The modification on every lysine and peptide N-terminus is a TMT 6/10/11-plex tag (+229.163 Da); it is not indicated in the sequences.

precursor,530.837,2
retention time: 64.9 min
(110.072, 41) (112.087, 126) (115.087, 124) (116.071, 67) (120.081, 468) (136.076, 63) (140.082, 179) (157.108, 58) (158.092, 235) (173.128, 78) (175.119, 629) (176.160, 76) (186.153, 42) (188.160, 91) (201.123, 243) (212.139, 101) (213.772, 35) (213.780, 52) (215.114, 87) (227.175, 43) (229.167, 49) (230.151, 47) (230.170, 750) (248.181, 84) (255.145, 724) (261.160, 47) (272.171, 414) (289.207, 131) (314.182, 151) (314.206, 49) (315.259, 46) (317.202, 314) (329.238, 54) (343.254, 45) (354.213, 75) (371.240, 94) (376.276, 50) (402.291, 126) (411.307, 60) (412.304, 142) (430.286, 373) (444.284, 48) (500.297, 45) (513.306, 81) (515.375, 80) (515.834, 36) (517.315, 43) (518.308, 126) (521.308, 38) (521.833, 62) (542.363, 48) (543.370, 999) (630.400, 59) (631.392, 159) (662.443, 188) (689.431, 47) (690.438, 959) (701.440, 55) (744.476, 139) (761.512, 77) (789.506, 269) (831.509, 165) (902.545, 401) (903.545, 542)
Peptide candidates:
* SILFVPR [very strong, 99%]
Monoisotopic mass: 1059.6644 Da; Intensity explained: 68%; Bonds covered: 6 of 6; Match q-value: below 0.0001; From protein: Xaa-Pro dipeptidase (PEPD, A0A9L0RR29); Organism: Equus caballus
Matched peaks: 112.087 = R-NH3 immonium, 120.081 = F immonium, 157.108 = y1-H2O, 158.092 = y1-NH3, 175.119 = y1, 227.175 = internal-IL, 230.170 = intact tag, 255.145 = y2-NH3, 261.160 = internal-LF, 272.171 = y2, 289.207 = a1, 317.202 = b1, 354.213 = y3-NH3, 371.240 = y3, 402.291 = a2, 430.286 = b2, 500.297 = y4-H2O, 515.375 = a3, 518.308 = y4, 521.833 = p-H2O^2, 543.370 = b3, 631.392 = y5, 662.443 = a4, 690.438 = b4, 744.476 = y6, 761.512 = a5, 789.506 = b5

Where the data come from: The biological material was derived from Equus caballus. The study asks which molecular changes drive myofibrillar myopathy (MFM) in Warmblood horses. Gluteus medius biopsies from 5 MFM and 4 control Warmblood horses were profiled by TMT10 quantitative proteomics alongside a separate mRNA-seq dataset. The sample: strain: Warmblood; material: gluteus medius muscle; mixed groups: myofibrillar myopathy and control horses in one TMT10 set; extract: RIPA buffer protein extract, tryptic peptides. Digestion enzyme: trypsin. Instrument used: Q Exactive HF.